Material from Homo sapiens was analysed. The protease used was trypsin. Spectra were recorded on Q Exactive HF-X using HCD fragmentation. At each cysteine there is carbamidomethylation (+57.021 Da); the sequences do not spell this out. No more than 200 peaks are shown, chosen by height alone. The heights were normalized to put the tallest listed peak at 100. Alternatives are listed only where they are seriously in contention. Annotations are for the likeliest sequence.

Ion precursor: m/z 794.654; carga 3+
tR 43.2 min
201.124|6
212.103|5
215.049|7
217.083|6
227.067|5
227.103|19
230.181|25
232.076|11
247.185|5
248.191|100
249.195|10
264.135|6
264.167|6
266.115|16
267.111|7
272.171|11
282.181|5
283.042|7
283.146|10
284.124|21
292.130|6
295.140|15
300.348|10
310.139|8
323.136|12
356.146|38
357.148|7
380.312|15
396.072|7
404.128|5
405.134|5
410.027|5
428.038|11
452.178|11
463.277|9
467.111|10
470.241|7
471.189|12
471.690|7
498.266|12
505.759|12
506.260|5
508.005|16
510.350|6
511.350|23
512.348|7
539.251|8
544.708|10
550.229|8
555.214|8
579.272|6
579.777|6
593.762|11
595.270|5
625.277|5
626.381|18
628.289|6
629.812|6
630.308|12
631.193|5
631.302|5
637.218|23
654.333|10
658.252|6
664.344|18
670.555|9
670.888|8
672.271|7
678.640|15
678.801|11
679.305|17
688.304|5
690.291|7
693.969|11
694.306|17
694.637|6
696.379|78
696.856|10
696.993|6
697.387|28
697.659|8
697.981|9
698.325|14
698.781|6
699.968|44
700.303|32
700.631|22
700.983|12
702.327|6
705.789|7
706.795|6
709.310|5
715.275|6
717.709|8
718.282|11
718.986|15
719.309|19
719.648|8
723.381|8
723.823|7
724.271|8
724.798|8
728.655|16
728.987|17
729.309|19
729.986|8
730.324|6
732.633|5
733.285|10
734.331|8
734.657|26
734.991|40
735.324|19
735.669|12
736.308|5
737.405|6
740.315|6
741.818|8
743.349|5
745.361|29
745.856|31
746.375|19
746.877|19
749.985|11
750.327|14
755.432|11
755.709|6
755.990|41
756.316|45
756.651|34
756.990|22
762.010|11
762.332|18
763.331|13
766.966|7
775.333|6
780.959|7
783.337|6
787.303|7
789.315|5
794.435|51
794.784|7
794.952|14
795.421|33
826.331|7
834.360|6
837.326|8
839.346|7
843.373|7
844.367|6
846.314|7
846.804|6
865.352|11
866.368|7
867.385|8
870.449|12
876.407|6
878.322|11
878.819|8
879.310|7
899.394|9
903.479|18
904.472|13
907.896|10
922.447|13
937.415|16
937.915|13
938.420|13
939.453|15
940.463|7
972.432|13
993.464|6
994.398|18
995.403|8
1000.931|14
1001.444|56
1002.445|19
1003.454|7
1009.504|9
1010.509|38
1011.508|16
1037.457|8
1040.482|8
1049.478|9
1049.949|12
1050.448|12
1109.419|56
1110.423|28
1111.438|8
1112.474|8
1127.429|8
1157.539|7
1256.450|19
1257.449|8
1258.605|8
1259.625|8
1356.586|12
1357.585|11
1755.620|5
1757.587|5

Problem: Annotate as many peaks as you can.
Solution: y2+ +PK(+4.03) (248.191), y3+ +K(+4.03) (380.312), y4+ +M (511.350), y5+ +D (626.381), y7+ +DE (870.449), y8+ +S(+79.97) (1037.457), y18+++ (732.633), b3+ +EGP (284.124), b10+ (1127.429), y2-H2O+ (230.181), y6-H2O+ (737.405), y8-H3PO4++ (470.241), y9-H3PO4+ (1010.509), y9-H3PO4++ (505.759), y10-H3PO4+ (1157.539), y10-H3PO4++ (579.272), y14-H3PO4++ (843.373), y15-H3PO4++ (907.896), y17-H3PO4++ (1000.931), b3-H2O+ (266.115), b4-H2O+ (323.136), b5-H2O+ (452.178), b7-H2O+ (718.282), b8-H2O+ (865.352), b9-H2O+ (994.398), b10-H2O+ (1109.419), b10-H2O++ (555.214), b11-H2O+ (1256.450), int(GPG) (212.103), int(PGEEH) (550.229), y2+ isotope (249.195), y9-H3PO4++ isotope (506.260), y4+ isotope (512.348), y10-H3PO4++ isotope (579.777), b9-H2O+ isotope (995.403), y9-H3PO4+ isotope (1011.508), b10-H2O+ isotope (1110.423), b11-H2O+ isotope (1257.449)

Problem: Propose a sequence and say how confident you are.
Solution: EGPGEEHFEDM(+15.99)AS(+79.97)DEDMK(+4.03)PK(+4.03) (secure, 99%)